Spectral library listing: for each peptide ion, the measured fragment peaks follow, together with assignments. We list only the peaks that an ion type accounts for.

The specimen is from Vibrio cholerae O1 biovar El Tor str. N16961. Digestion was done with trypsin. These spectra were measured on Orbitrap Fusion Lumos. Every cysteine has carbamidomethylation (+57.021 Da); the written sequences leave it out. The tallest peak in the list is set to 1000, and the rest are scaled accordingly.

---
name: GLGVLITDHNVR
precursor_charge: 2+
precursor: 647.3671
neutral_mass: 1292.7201
peak_list:
  110.072: 175  # H immonium
  143.118: 369  # a2
  171.113: 270  # b2
  175.119: 210  # y1
  197.128: 65  # int. IT-H2O
  215.139: 118  # int. IT
  228.135: 430  # b3
  270.181: 120  # int. LGV
  299.208: 361  # a4
  327.203: 340  # b4
  412.295: 164  # a5
  427.728: 98  # y7²⁺
  440.286: 138  # b5
  484.268: 143  # y8²⁺
  525.291: 471  # y4
  562.315: 119  # y10²⁺
  640.314: 177  # y5
  741.364: 786  # y6
  854.449: 785  # y7
  967.532: 1000  # y8
Estimated confidence: firm

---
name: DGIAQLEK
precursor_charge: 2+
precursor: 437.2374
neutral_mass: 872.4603
peak_list:
  101.071: 24  # Q immonium
  102.055: 28  # E immonium
  129.103: 122  # y1-H2O
  130.087: 74  # y1-NH3
  143.118: 93  # int. GI-CO
  145.061: 76  # a2
  147.113: 151  # y1
  157.134: 29  # int. IA-CO
  171.113: 27  # int. GI
  173.056: 83  # b2
  185.128: 23  # int. IA
  200.103: 229  # int. AQ
  215.140: 28  # int. LE-CO
  242.150: 27  # int. QL
  243.133: 52  # int. LE
  258.145: 188  # a3
  268.130: 23  # b3-H2O
  276.156: 142  # y2
  286.140: 89  # b3
  313.188: 145  # int. IAQ
  389.240: 242  # y3
  442.231: 61  # int. AQLE
  499.288: 59  # y4-H2O
  500.273: 108  # y4-NH3
  517.299: 110  # y4
  570.329: 22  # y5-H2O
  588.336: 1000  # y5
  701.421: 83  # y6
  758.445: 25  # y7
Estimated confidence: firm

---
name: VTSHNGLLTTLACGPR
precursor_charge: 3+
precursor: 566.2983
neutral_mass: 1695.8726
peak_list:
  173.129: 97  # a2
  175.122: 54  # y1
  187.145: 115  # int. LT-CO
  197.129: 39  # int. LT-H2O
  201.124: 61  # b2
  215.139: 52  # int. LT
  312.167: 53  # y3-NH3
  329.194: 199  # y3
  472.199: 43  # y4-NH3
  489.224: 449  # y4
  494.765: 114  # y9²⁺
  503.772: 85  # b10-H2O²⁺
  539.258: 46  # b5
  560.261: 1000  # y5
  596.281: 86  # b6
  673.346: 547  # y6
  681.371: 87  # a7
  691.350: 45  # b7-H2O
  692.339: 46  # b7-NH3
  705.364: 41  # y13²⁺
  709.364: 399  # b7
  774.393: 478  # y7
  822.447: 236  # b8
  875.442: 333  # y8
  905.490: 100  # b9-H2O
  923.495: 44  # b9
  988.524: 120  # y9
  1006.535: 100  # b10-H2O
  1024.538: 53  # b10
Estimated confidence: firm

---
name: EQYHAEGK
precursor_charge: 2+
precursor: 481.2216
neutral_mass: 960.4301
peak_list:
  102.055: 219  # a1
  110.071: 288  # H immonium
  129.103: 453  # y1-H2O
  130.086: 174  # y1-NH3
  136.075: 257  # Y immonium
  147.112: 152  # y1
  186.123: 185  # y2-H2O
  204.135: 627  # y2
  209.103: 109  # int. HA
  240.097: 378  # b2-H2O
  258.108: 215  # b2
  301.130: 157  # int. YH
  315.168: 180  # y3-H2O
  333.179: 204  # y3
  404.213: 697  # y4
  408.191: 199  # y7-NH3²⁺
  472.216: 1000  # precursor-H2O²⁺
  540.218: 486  # b4-H2O
  541.272: 417  # y5
  611.259: 191  # b5-H2O
  686.330: 110  # y6-H2O
  704.336: 648  # y6
  740.300: 257  # b6-H2O
  797.309: 138  # b7-H2O
Estimated confidence: firm

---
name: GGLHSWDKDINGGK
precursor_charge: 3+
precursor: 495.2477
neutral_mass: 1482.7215
peak_list:
  110.072: 679  # H immonium
  129.103: 1000  # y1-H2O
  130.087: 211  # y1-NH3
  147.113: 224  # y1
  204.134: 171  # y2
  225.099: 173  # int. HS
  244.129: 91  # y3-NH3
  246.124: 144  # int. SW-CO
  251.151: 135  # int. LH
  261.156: 427  # y3
  274.118: 88  # int. SW
  337.199: 320  # a4
  357.693: 113  # y7-NH3²⁺
  358.170: 176  # y4-NH3
  365.194: 326  # b4
  366.205: 184  # y7²⁺
  375.199: 448  # y4
  419.540: 338  # y11³⁺
  452.227: 237  # b5
  476.242: 130  # y13³⁺
  488.283: 431  # y5
  489.576: 179  # precursor-NH3³⁺
  489.727: 135  # b9-H2O²⁺
  498.731: 337  # b9²⁺
  516.760: 89  # y9²⁺
  526.204: 148  # int. HSWD
  555.277: 95  # b10²⁺
  560.276: 383  # y10²⁺
  586.286: 107  # y6-NH3
  603.311: 805  # y6
  619.799: 158  # y11-H2O²⁺
  620.296: 258  # b6-H2O
  628.804: 409  # y11²⁺
  638.304: 94  # b6
  731.405: 167  # y7
  735.322: 117  # b7-H2O
  753.332: 447  # b7
  846.435: 215  # y8
  996.456: 109  # b9
  1032.516: 99  # y9
  1119.542: 89  # y10
Estimated confidence: firm

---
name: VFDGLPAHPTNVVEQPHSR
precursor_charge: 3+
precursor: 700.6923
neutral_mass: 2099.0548
peak_list:
  110.072: 216  # H immonium
  120.081: 688  # F immonium
  175.120: 64  # y1
  186.124: 120  # int. NV-CO
  214.119: 106  # int. NV
  216.098: 47  # int. TN
  219.149: 768  # a2
  235.120: 103  # int. HP
  247.144: 171  # b2
  282.181: 62  # int. LPA
  286.140: 81  # int. DGL
  306.156: 186  # int. PAH
  320.125: 68  # int. FDG
  496.263: 276  # y4
  624.322: 160  # y5
  632.327: 72  # y11²⁺
  691.854: 145  # y12-H2O²⁺
  753.365: 199  # y6
  776.394: 68  # y14-NH3²⁺
  784.900: 471  # y14²⁺
  841.446: 52  # y15²⁺
  852.432: 175  # y7
  869.954: 184  # y16²⁺
  918.460: 48  # y17-H2O²⁺
  918.955: 101  # y17-NH3²⁺
  927.468: 551  # y17²⁺
  951.502: 56  # y8
  1000.999: 139  # y18²⁺
  1065.537: 74  # y9
  1166.586: 83  # y10
  1245.638: 45  # y11-H2O
  1246.624: 73  # y11-NH3
  1263.646: 1000  # y11
  1400.706: 52  # y12
Estimated confidence: firm